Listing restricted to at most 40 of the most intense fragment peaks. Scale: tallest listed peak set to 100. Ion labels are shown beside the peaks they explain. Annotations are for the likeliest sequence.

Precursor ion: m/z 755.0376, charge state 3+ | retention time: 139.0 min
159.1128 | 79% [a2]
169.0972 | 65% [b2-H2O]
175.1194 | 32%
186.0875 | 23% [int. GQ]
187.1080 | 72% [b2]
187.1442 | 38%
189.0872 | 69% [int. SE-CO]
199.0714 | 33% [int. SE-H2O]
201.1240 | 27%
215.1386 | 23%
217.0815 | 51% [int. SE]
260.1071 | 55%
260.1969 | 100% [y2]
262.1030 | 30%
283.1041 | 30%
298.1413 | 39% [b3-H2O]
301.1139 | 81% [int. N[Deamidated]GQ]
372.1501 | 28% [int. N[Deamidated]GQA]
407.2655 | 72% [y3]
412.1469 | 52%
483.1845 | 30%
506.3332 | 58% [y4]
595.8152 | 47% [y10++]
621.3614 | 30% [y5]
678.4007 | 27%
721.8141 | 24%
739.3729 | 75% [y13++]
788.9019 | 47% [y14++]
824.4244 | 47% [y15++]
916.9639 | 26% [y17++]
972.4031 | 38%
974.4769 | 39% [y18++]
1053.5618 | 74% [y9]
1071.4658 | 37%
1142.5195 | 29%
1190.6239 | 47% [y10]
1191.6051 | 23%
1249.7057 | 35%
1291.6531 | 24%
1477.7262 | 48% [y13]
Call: VSEN[Deamidated]GQAVDATHGEFVDVFLK
Confidence in the match: 98%
Other candidates: none
Modifications: deamidation on N4
Molecular formula: C100H151N25O35
Monoisotopic mass: 2262.0804 Da
Precursor mass error: +4.6 ppm
Intensity explained: 69%
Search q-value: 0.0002
Organism: Caenorhabditis elegans
Precursor neutral mass: 2262.091 Da

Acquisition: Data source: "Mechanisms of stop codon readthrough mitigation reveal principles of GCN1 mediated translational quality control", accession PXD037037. The study covers Caenorhabditis elegans and Homo sapiens. The sample was digested using trypsin. Run on Q Exactive HF, fragmented with HCD.